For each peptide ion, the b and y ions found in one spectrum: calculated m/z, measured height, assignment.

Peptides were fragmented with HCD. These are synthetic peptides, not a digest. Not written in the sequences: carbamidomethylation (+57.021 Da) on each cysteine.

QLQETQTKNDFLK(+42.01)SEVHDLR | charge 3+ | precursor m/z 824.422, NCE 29
175.119/130 [y(1)]; 242.150/200 [b(2)]; 270.648/40 [y(4)^2]; 288.203/999 [y(2)]; 320.182/20 [y(5)^2];
370.208/100 [b(3)]; 403.230/150 [y(3)]; 428.220/80 [y(7)^2]; 513.272/170 [y(8)^2]; 540.289/330 [y(4)];
569.814/70 [y(9)^2]; 593.789/20 [b(10)^2]; 639.357/240 [y(5)]; 643.349/30 [y(10)^2]; 700.862/20 [y(11)^2];
728.357/20 [b(6)]; 757.884/60 [y(12)^2]; 768.400/230 [y(6)]; 821.931/110 [y(13)^2]; 829.405/10 [b(7)];
855.432/799 [y(7)]; 872.455/180 [y(14)^2]; 936.484/90 [y(15)^2]; 987.008/240 [y(16)^2]; 1025.537/490 [y(8)];
1051.529/220 [y(17)^2]; 1092.532/70 [b(18)^2]; 1115.559/230 [y(18)^2]; 1138.621/200 [y(9)]; 1172.101/50 [y(19)^2];
1186.570/50 [b(10)]; 1285.690/80 [y(10)]; 1400.717/60 [y(11)]; 1446.722/110 [b(12)]; 1514.760/70 [y(12)]

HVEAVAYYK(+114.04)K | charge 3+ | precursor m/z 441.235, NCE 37
147.113/60 [y(1)]; 237.135/519 [b(2)]; 366.177/310 [b(3)]; 389.251/460 [y(2)]; 437.214/999 [b(4)];
536.283/370 [b(5)]; 552.314/300 [y(3)]; 607.320/150 [b(6)]; 715.377/120 [y(4)]; 770.383/20 [b(7)];
786.414/80 [y(5)]

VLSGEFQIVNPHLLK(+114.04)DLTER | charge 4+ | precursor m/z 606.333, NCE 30
175.119/120 [y(1)]; 213.160/450 [b(2)]; 300.192/30 [b(3)]; 304.162/40 [y(2)]; 405.209/130 [y(3)];
486.256/160 [b(5)]; 494.775/30 [y(7)^2]; 518.293/210 [y(4)]; 551.317/40 [y(8)^2]; 619.846/649 [y(9)^2];
633.320/290 [y(5)]; 668.373/999 [y(10)^2]; 708.380/40 [y(17)^3]; 717.891/100 [b(13)^2]; 725.394/320 [y(11)^2];
761.383/170 [b(7)]; 774.928/599 [y(12)^2]; 831.470/460 [y(13)^2]; 874.467/50 [b(8)]; 875.458/220 [y(6)];
895.502/120 [y(14)^2]; 969.034/120 [y(15)^2]; 988.542/300 [y(7)]; 1101.626/280 [y(8)]

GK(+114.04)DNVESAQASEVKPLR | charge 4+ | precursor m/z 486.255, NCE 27
175.119/30 [y(1)]; 265.122/10 [b(4)^2]; 300.167/30 [b(2)]; 306.713/20 [y(5)^2]; 314.656/30 [b(5)^2];
343.201/10 [y(9)^3]; 379.177/30 [b(6)^2]; 385.256/190 [y(3)]; 395.891/10 [y(11)^3]; 414.751/90 [y(7)^2];
415.194/30 [b(3)]; 450.269/240 [y(8)^2]; 513.351/80 [y(4)]; 514.298/280 [y(9)^2]; 529.237/180 [b(4)];
549.817/260 [y(10)^2]; 593.333/999 [y(11)^2]; 612.419/80 [y(5)]; 628.305/320 [b(5)]; 657.854/500 [y(12)^2];
707.388/10 [y(13)^2]; 741.462/60 [y(6)]; 757.348/40 [b(6)]; 828.494/170 [y(7)]; 844.380/20 [b(7)];
899.531/150 [y(8)]; 1027.589/20 [y(9)]